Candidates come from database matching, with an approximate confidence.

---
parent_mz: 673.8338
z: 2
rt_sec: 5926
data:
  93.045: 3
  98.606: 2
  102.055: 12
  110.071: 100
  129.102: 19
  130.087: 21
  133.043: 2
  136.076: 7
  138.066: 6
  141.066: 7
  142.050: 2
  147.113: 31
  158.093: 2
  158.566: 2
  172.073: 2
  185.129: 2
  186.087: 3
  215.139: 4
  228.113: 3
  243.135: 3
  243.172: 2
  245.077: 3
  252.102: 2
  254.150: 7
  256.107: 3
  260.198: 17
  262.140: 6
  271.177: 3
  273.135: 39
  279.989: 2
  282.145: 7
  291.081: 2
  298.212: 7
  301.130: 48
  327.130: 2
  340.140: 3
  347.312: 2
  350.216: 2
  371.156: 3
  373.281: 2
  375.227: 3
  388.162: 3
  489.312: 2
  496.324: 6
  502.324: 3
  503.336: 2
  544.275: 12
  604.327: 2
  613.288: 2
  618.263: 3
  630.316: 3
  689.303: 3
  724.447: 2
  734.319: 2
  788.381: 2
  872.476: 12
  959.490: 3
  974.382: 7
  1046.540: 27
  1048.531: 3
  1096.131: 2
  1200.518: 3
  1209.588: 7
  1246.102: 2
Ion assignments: 102.055 Imm-E | 110.071 Imm-H | 129.102 y1-H2O+ | 130.087 y1-NH3+ | 136.076 Imm-Y | 147.113 y1+ | 215.139 internal-EL-CO | 243.135 internal-EL | 243.172 y2-NH3+ | 245.077 internal-DE | 260.198 y2+ | 273.135 a2+ | 301.130 b2+ | 371.156 internal-PSAD | 373.281 y3+ | 388.162 b3+ | 502.324 y4+ | 613.288 internal-PSADEL | 872.476 y8+ | 974.382 b9+ | 1046.540 y10+
Suggested sequence: HYSSPSADELLK
Assignment confidence: 0.99
Other candidates: none found
Chemical formula: C59H91N15O21
Precursor mass error: +1.2 ppm
Precursor neutral mass: 1345.653 Da
Order not fixed by the main ion series: H1-Y2, P5-D8

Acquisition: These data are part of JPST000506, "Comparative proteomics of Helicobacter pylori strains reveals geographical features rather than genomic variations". The sample: organism: Helicobacter pylori. Peptides were generated by digestion with trypsin.